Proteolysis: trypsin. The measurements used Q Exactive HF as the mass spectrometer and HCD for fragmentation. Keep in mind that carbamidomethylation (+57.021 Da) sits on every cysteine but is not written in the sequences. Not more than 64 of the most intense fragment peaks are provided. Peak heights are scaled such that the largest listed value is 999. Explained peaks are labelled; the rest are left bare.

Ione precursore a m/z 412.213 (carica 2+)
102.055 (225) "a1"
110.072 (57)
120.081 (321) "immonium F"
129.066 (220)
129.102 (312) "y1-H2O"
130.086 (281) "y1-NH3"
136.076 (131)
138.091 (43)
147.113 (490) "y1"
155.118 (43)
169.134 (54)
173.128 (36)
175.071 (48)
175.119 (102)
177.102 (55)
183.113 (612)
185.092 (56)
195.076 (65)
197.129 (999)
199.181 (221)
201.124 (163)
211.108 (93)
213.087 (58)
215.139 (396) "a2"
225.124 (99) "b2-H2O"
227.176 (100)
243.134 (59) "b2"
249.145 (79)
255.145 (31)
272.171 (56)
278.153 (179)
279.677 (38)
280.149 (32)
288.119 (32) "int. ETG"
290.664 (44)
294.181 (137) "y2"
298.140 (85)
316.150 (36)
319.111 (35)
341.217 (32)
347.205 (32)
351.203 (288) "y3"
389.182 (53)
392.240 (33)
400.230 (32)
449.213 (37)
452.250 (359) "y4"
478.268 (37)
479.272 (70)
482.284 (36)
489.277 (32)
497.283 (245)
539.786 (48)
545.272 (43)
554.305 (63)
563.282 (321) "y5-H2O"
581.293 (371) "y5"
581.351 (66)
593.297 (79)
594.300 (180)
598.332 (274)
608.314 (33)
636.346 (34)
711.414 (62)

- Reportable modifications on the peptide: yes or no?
  No.

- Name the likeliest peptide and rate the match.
  EIETGFK (99%)
Looks chimeric with: LLTPQPR, 2+, precursor 412.75. Ions: 175.119 -> y1 | 227.176 -> b2 | 272.171 -> y2 | 400.230 -> y3 | 497.283 -> y4 | 598.332 -> y5 | 711.414 -> y6